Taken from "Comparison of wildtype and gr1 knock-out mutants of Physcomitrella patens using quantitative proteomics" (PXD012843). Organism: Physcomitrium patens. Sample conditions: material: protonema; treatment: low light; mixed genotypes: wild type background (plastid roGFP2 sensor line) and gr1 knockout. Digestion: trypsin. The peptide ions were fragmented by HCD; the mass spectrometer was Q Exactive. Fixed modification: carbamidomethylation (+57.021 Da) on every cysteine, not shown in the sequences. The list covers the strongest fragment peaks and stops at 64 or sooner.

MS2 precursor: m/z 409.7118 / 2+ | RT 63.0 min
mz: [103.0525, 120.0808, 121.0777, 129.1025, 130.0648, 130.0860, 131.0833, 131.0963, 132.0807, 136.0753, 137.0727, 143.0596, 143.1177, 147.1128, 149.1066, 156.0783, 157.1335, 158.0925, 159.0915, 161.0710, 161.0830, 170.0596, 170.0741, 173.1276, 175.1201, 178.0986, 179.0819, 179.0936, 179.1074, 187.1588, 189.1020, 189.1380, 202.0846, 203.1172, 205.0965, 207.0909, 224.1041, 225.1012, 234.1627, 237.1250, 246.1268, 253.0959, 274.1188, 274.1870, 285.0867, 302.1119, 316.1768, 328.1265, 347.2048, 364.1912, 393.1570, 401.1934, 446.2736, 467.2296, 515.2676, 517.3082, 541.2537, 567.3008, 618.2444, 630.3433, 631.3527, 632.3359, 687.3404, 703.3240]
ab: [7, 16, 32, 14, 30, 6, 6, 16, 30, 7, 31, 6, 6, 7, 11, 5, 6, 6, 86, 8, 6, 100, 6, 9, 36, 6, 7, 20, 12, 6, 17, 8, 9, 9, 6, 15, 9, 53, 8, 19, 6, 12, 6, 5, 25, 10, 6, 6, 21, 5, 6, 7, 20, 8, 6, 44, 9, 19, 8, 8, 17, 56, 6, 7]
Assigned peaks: {"y1-NH3": 158.0925, "imm W": 159.0915, "y1": 175.1201, "a2": 274.1188, "b2": 302.1119, "y3": 347.2048, "p-NH3²⁺": 401.1934, "y4": 446.2736, "y5": 517.3082, "y6": 632.3359}
Putative IDs:
  WDAVTAR (0.99)
Elemental formula: C36H55N11O11 | Precursor error: +1.0 ppm | Share of listed intensity explained: 29% | Protein match: Maltose excess protein 1-like, chloroplastic (LOC112283555, A0A2K1KG93) | Protein positions: 111-117 | Organism: Physcomitrium patens | Observed mass: 817.409 Da